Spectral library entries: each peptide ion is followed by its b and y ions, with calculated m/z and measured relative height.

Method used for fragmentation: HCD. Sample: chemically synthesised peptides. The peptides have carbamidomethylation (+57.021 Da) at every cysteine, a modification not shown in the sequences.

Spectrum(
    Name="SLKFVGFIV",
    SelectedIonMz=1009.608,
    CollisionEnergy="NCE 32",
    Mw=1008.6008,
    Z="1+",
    mass=[201.123, 231.170, 329.218, 476.287, 575.355, 632.377, 779.445, 809.492, 892.529],
    int=[3, 4, 24, 100, 53, 23, 42, 12, 29],
    annotation=["b2+", "y2+", "b3+", "b4+", "b5+", "b6+", "b7+", "y7+", "b8+"]
)

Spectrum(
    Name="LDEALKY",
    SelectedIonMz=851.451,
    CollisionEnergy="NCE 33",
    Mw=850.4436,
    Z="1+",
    mass=[182.081, 229.118, 310.176, 358.161, 423.260, 429.198, 494.297, 542.282, 623.340, 670.377, 738.367],
    int=[1, 42, 56, 45, 13, 100, 6, 14, 9, 3, 3],
    annotation=["y1+", "b2+", "y2+", "b3+", "y3+", "b4+", "y4+", "b5+", "y5+", "b6+", "y6+"]
)

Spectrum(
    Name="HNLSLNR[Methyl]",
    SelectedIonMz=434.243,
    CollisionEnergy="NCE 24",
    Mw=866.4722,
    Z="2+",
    mass=[189.135, 252.109, 303.178, 365.193, 416.262, 452.225, 503.294, 616.378, 679.352, 730.421],
    int=[8, 54, 2, 9, 4, 2, 32, 70, 2, 100],
    annotation=["y1+", "b2+", "y2+", "b3+", "y3+", "b4+", "y4+", "y5+", "b6+", "y6+"]
)